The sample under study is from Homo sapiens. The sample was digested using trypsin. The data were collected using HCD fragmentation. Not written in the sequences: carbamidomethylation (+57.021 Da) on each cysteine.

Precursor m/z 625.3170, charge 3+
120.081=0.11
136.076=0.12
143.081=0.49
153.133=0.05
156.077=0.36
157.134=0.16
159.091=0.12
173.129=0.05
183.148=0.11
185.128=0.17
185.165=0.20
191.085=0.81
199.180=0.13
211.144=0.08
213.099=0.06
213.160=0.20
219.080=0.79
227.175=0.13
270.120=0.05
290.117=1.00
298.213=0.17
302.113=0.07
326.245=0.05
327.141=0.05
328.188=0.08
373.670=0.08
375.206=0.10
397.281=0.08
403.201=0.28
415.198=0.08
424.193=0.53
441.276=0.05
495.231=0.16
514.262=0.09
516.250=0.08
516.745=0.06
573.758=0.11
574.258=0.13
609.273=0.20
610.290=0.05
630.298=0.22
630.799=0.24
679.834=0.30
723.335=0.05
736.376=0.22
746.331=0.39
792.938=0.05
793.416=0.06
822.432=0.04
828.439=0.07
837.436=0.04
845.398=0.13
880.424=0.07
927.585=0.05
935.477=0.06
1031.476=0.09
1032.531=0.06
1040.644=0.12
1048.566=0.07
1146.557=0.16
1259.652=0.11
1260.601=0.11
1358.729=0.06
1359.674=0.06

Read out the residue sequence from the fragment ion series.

The precursor appears at m/z 625.3170 with charge 3+; its neutral mass is 1872.929 Da.

y ions read from the C-terminal end; the starting point is water plus a proton (19.018):
y1 156.077: +137.059 = H
y2 213.099: +57.022 = G
y3 270.120: +57.021 = G
y4 327.141: +57.021 = G
y5 424.193: +97.052 = P
y6 495.231: +71.038 = A
y7 609.273: +114.042 = N
y8 746.331: +137.058 = H
y9 845.398: +99.067 = V
y10 1031.476: +186.078 = W
What is left from the last y ion to MH+: 842.46 = unidentified residues

Beginning at a proton (1.007), read the b ions from the N-terminus:
b2 219.080: +218.073 = a gap that may be A + M(+15.99), or M + S (this step gives no order)
b3 290.117: +71.037 = A
b4 403.201: +113.084 = L/I

Given the precursor mass, the b ion at 403.201 and the y ion at 1031.476 break bonds that are 440.27 apart: unidentified residues

Result: (218.073 Da)AL(440.27 Da)WVHNAPGGGH, incomplete where a mass is shown. Read L as L or I.

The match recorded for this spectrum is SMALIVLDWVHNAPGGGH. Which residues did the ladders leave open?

218.073 Da is SM, whose residues add up to 218.073.
440.27 Da is IVLD, whose residues add up to 440.263.
Its calculated mass is 1872.930 Da, and the precursor gives 1872.929.

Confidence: 99%
Explained peaks: 156.077: y1+; 157.134: int. AL-CO; 159.091: Imm-W; 185.128: int. AL; 185.165: int. IV-CO; 191.085: a2+; 199.180: int. LI-CO; 213.099: y2+; 213.160: int. IV; 219.080: b2+; 227.175: int. LI; 270.120: y3+; 290.117: b3+; 298.213: int. ALI; 302.113: int. DW; 326.245: int. LIV; 327.141: y4+; 328.188: int. VLD; 373.670: y8++; 375.206: a4+; 397.281: int. ALIV; 403.201: b4+; 415.198: int. LDW; 424.193: y5+; 441.276: int. IVLD; 495.231: y6+; 514.262: int. VLDW; 573.758: y11++; 574.258: y11++ isotope; 609.273: y7+; 630.298: y12++; 630.799: y12++ isotope; 679.834: y13++; 736.376: y14++; 746.331: y8+; 828.439: y16++; 845.398: y9+; 1031.476: y10+